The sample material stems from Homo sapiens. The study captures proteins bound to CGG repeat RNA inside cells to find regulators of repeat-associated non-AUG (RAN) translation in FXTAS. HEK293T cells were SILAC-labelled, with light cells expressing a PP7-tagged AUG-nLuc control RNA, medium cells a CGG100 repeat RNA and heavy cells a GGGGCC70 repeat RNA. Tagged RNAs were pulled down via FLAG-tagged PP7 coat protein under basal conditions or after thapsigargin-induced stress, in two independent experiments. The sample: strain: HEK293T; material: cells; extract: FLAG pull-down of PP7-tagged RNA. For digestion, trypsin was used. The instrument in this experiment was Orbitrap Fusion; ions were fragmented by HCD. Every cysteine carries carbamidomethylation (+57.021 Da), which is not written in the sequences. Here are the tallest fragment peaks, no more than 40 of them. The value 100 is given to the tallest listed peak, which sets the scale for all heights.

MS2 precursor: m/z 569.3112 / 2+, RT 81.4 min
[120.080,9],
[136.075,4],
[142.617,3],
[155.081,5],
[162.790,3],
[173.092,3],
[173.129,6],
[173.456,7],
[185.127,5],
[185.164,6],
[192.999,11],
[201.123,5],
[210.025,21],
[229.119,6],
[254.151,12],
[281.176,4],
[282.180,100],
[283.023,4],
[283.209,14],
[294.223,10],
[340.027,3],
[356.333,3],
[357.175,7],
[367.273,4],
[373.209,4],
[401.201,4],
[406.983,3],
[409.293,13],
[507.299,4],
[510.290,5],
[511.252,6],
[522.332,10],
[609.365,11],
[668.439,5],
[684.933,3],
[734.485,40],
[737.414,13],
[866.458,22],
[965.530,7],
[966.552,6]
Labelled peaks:
* 155.081 = b2-H2O
* 173.092 = b2
* 173.129 = int(TV-CO)
* 185.127 = y1
* 201.123 = int(TV)
* 229.119 = int(VE)
* 254.151 = b3-H2O
* 282.180 = y2
* 357.175 = int(VEQ)
* 373.209 = a4
* 401.201 = b4
* 510.290 = y4
* 511.252 = b5-H2O
* 609.365 = y5
* 737.414 = y6
* 866.458 = y7
* 965.530 = y8
Possible sequences:
  ATVEQVLDPR[Label:13C(6)15N(4)] 99%
Mods: a heavy SILAC label on R10; Molecular formula: C42[13C]6H82N10[15N]4O17; Theoretical neutral mass: 1136.6065 Da; Mass error: +1.2 ppm; Source protein: Serine/threonine-protein kinase RIO1 (RIOK1, Q9BRS2); Species: Homo sapiens